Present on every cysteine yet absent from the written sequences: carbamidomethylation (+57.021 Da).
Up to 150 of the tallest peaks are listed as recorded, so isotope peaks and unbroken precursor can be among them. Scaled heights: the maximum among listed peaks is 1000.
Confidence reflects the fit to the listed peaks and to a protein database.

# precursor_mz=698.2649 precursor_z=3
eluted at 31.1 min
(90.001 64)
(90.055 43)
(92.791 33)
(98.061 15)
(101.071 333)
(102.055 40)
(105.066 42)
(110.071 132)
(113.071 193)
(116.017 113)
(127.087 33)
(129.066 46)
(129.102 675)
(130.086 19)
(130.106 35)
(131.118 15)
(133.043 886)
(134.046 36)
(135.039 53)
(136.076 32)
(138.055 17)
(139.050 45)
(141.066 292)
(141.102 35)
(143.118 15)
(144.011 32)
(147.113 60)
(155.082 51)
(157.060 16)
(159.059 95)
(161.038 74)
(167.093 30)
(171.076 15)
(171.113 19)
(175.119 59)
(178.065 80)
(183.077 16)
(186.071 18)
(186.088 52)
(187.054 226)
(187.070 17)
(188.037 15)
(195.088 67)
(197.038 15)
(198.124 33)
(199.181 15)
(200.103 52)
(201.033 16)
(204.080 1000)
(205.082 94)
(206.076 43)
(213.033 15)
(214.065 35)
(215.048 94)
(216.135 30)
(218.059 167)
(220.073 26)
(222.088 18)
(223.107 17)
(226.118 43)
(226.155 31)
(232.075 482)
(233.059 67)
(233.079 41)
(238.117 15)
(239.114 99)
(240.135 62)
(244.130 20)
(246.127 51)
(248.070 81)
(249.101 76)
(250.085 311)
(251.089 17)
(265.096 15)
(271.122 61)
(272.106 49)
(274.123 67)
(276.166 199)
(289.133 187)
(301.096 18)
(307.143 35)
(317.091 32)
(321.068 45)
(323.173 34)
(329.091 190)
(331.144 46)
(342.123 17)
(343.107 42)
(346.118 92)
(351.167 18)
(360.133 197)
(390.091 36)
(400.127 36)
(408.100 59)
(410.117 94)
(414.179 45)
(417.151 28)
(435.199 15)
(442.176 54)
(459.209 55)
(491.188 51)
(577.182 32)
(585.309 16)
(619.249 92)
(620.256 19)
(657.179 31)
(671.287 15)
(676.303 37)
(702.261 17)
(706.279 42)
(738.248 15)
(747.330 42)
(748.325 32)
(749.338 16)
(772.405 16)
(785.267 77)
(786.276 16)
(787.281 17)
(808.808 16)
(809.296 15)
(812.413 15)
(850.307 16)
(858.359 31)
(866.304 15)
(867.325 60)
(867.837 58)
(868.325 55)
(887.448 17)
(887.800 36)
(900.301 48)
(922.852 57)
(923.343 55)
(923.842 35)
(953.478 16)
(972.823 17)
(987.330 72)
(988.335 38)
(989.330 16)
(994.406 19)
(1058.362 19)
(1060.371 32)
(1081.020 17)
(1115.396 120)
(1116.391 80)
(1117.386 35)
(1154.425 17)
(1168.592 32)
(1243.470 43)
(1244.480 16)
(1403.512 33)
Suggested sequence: CAQGCICKGASDKCSCCA
Match confidence: very high, 99%
Modified residues: only the fixed ones
Monoisotopic mass: 2091.7723 Da
Bonds covered: 15 of 17
Protein match: Metallothionein-2 (MT2A, P02795)
Protein positions: 44-61
Organism: Homo sapiens
Identified fragments:
* 90.055 = y1
* 101.071 = immonium Q
* 133.043 = a1
* 134.046 = a1 isotope
* 204.080 = a2
* 205.082 = a2 isotope
* 214.065 = b2-H2O
* 232.075 = b2
* 233.079 = b2 isotope
* 250.085 = y2
* 251.089 = y2 isotope
* 331.144 = internal GCI
* 342.123 = b3-H2O
* 343.107 = b3-NH3
* 346.118 = internal QGC
* 360.133 = b3
* 390.091 = internal CSC-H2O
* 400.127 = b4-NH3
* 408.100 = internal CSC
* 410.117 = y3
* 417.151 = b4
* 491.188 = internal SDKC
* 577.182 = b5
* 657.179 = y5
* 702.261 = y12++
* 785.267 = y6
* 786.276 = y6 isotope
* 850.307 = b7
* 867.325 = y15++
* 900.301 = y7
* 922.852 = y16-NH3++
* 987.330 = y8
* 988.335 = y8 isotope
* 989.330 = y8 2nd isotope
* 1058.362 = y9
* 1115.396 = y10
* 1116.391 = y10 isotope
* 1117.386 = y10 2nd isotope
* 1243.470 = y11
* 1244.480 = y11 isotope
* 1403.512 = y12

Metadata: Sample organism: Homo sapiens. Frag. method: HCD.